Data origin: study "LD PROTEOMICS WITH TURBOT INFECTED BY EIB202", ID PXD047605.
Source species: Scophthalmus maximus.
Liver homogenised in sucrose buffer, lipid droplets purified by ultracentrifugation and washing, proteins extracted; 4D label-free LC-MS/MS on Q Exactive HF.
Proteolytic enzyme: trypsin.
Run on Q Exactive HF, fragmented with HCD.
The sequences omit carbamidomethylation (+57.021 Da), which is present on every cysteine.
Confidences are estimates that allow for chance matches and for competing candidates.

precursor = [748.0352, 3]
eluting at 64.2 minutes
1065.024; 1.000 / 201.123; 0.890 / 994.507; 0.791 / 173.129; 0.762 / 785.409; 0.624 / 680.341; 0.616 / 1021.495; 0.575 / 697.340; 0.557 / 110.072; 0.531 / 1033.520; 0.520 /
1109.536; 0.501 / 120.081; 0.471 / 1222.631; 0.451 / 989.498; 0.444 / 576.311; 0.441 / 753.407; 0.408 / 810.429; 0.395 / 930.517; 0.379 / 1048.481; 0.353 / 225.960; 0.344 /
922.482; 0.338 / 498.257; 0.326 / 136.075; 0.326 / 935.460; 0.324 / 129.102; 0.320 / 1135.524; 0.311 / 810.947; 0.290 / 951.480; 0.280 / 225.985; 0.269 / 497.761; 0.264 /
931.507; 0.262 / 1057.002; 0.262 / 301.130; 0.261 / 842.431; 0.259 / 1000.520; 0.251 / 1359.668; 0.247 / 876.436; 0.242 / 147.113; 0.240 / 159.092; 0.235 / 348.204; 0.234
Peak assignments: {"Imm-H": 110.07, "Imm-F": 120.08, "y1-H2O": 129.10, "y1": 147.11, "Imm-W": 159.09, "a2": 173.13, "b2": 201.12, "internal WN": 301.13, "internal PLH": 348.20, "y10 2+": 497.76, "y13 2+": 680.34, "y7": 697.34, "y15-CH4SO 2+": 753.41, "y15 2+": 785.41, "y8": 810.43, "y16 2+": 842.43, "y17 2+": 935.46, "y19-CH4SO 2+": 989.50, "y10": 994.51, "y19 2+": 1021.50, "b20 2+": 1048.48, "y20 2+": 1065.02, "y11": 1109.54, "y12": 1222.63, "y13": 1359.67}
Top candidate: LSGDWNPLHIDPSIAAM(+15.99)GGFK (0.99)
Mods: oxidation on M17; Monoisotopic mass: 2241.0888 Da; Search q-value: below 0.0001; Protein: Peroxisomal multifunctional enzyme type 2 (hsd17b4, A0A2U9BSZ8); Location: 505-525; Measured neutral mass: 2241.084 Da; Residues whose order the peaks leave open: G3-D4, P7-L8, P12-S13, A15-F20